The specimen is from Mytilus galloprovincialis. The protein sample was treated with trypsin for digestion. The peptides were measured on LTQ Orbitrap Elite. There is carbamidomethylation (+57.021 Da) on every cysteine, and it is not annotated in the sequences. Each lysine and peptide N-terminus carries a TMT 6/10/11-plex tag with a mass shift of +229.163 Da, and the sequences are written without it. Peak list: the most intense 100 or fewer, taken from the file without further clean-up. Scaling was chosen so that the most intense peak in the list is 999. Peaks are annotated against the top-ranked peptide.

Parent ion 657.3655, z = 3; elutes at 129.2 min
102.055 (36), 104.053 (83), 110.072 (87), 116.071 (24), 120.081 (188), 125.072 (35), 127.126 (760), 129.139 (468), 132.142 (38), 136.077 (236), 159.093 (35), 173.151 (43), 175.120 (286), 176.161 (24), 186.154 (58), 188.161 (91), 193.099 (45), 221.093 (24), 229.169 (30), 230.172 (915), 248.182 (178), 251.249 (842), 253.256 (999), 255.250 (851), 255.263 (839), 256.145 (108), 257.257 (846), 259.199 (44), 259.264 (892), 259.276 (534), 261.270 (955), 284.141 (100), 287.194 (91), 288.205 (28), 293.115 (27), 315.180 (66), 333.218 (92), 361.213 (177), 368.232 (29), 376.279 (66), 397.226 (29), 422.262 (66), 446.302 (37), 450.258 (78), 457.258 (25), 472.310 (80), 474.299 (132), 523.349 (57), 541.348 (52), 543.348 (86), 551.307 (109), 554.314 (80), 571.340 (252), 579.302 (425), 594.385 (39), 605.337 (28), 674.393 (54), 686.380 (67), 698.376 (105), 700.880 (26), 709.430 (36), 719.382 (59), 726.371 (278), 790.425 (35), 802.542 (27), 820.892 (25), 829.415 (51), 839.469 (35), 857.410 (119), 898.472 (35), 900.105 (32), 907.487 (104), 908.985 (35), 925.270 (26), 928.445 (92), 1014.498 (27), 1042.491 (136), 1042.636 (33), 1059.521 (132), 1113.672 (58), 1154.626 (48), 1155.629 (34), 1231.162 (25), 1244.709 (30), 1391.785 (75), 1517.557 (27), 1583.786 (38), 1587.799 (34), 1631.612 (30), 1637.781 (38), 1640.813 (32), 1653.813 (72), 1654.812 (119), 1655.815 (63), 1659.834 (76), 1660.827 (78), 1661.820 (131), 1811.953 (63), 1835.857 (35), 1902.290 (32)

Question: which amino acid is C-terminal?
The residue is arginine (R).

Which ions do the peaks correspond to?
- y1 +R, 175.120
- y2 +L, 288.205
- y4 +PW, 571.340
- y6 +NK, 1042.636
- y7 +A, 1113.672
- y8 +M, 1244.709
- y9 +F, 1391.785
- b1 +G, 287.194
- b2 +Y, 450.258
- b3 +E, 579.302
- b4 +F, 726.371
- b5 +M, 857.410
- b6 +A, 928.445
- b7 +N, 1042.491
- b11++, 898.472
- y3-NH3, 457.258
- y4-NH3, 554.314
- a1, 259.199
- a2, 422.262
- a3, 551.307
- a4, 698.376
- a5, 829.415
- a7, 1014.498
- PWL internal, 397.226
- ANK internal, 543.348
- MANK internal, 674.393
- Imm-E, 102.055
- Imm-M, 104.053
- Imm-F, 120.081
- Imm-Y, 136.077
- Imm-W, 159.093
- whole tag, 230.172
- reporter ion, 127.126
- reporter ion, 129.139

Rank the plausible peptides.
GYEFMANKPWLR
How sure: very strong
Alternative assignments: n/a